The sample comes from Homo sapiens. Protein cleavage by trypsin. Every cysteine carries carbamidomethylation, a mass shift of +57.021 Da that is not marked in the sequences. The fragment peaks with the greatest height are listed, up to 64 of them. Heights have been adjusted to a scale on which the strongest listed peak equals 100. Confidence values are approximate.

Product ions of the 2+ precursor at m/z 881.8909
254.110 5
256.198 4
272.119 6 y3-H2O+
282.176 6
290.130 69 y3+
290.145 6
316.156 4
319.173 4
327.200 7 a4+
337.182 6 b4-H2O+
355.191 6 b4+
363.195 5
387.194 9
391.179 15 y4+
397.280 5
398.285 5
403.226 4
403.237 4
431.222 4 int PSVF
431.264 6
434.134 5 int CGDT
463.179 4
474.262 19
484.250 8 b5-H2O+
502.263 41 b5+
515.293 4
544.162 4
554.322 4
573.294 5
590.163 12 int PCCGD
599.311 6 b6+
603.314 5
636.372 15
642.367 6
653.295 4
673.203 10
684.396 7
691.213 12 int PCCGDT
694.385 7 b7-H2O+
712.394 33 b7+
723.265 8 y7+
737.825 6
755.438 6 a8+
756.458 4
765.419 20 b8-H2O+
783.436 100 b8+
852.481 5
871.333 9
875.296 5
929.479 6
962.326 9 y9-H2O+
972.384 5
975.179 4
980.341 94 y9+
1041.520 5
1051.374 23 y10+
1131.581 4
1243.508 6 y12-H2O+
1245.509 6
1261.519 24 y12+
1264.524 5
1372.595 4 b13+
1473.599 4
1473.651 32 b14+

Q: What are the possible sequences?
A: APSVFPLAPCCGDTPSS (prob. 99%)

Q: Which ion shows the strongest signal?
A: At m/z 783.436: b8+, corresponding to the first 8 residues (APSVFPLA), charge 1+.

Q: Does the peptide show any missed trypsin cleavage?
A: No site was missed.

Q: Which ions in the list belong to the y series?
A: y3, y4, y7, y9, y10 and y12.